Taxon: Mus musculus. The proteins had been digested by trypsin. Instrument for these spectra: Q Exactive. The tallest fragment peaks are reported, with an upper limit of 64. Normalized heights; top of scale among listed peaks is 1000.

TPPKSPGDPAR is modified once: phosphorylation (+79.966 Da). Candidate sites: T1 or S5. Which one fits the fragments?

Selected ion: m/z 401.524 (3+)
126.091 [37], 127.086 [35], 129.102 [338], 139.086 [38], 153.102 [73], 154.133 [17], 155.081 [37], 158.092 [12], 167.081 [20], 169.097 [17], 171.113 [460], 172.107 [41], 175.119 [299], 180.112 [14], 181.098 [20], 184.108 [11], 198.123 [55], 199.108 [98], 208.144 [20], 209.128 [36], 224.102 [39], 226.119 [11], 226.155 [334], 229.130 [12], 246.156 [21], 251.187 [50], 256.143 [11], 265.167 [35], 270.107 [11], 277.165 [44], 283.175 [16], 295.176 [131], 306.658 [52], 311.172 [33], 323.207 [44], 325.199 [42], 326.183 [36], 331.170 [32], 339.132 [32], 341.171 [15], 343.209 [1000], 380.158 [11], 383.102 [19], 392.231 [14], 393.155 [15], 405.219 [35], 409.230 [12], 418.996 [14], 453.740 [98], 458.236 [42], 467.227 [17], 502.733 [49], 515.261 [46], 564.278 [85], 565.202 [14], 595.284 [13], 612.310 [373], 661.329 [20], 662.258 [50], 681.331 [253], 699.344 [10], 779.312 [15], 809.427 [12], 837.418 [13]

The signal assigned to b2+ at 199.108, y9++ at 502.733 and y7+ at 779.312 is compatible with S5 and not with T1. The modified residue is S5: TPPKS[+79.9663]PGDPAR.

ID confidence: 0.99
Peak labels:
175.119: y1+
246.156: y2+
343.209: y3+
172.107: y3++
458.236: y4+
515.261: y5+
612.310: y6+
306.658: y6++
779.312: y7+
502.733: y9++
199.108: b2+
158.092: y1-NH3+
229.130: y2-NH3+
325.199: y3-H2O+
326.183: y3-NH3+
595.284: y6-NH3+
681.331: y7-H3PO4+
341.171: y7-H3PO4++
809.427: y8-H3PO4+
405.219: y8-H3PO4++
453.740: y9-H3PO4++
181.098: b2-H2O+
171.113: a2+
127.086: internal PG-CO
155.081: internal PG
169.097: internal PA
226.155: internal PK
270.107: internal PGD
323.207: internal PPK
393.155: internal PKS[+79.9663]
662.258: internal PKS[+79.9663]PGD